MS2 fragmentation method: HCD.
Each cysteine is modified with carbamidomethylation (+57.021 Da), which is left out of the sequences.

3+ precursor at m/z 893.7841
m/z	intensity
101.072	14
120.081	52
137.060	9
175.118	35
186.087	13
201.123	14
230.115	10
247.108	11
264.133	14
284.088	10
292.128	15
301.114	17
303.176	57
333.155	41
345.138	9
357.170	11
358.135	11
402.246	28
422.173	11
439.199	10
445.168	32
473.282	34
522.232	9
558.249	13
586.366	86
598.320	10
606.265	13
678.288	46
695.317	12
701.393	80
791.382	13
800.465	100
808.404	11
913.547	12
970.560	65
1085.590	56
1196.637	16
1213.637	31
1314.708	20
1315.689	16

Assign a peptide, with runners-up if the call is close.
QYFGQALSGGQDLTQDGLVDLAVGAR
Posterior probability: 99%

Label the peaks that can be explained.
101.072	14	a1
120.081	52	imm F
137.060	9	n/a
175.118	35	y1
186.087	13	int(GQ)
201.123	14	int(LS)
230.115	10	int(TQ)
247.108	11	n/a
264.133	14	a2
284.088	10	n/a
292.128	15	b2
301.114	17	int(GQD)
303.176	57	y3
333.155	41	int(FGQ)
345.138	9	int(TQD)
357.170	11	n/a
358.135	11	int(GGQD)
402.246	28	y4
422.173	11	b3-NH3
439.199	10	b3
445.168	32	n/a
473.282	34	y5
522.232	9	n/a
558.249	13	n/a
586.366	86	y6
598.320	10	y12-H2O++
606.265	13	b5-H2O
678.288	46	b6-NH3
695.317	12	b6
701.393	80	y7
791.382	13	b7-NH3
800.465	100	y8
808.404	11	b7
913.547	12	y9
970.560	65	y10
1085.590	56	y11
1196.637	16	y12-NH3
1213.637	31	y12
1314.708	20	y13
1315.689	16	n/a

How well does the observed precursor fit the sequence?
The error is +0.2 ppm relative to the theoretical m/z of 893.7839.

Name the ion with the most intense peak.
For m/z 800.465, the assignment is y8: the last 8 residues (VDLAVGAR), charge 1+.

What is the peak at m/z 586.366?
Peak m/z 586.366 -> y6: the last 6 residues (LAVGAR), charge 1+.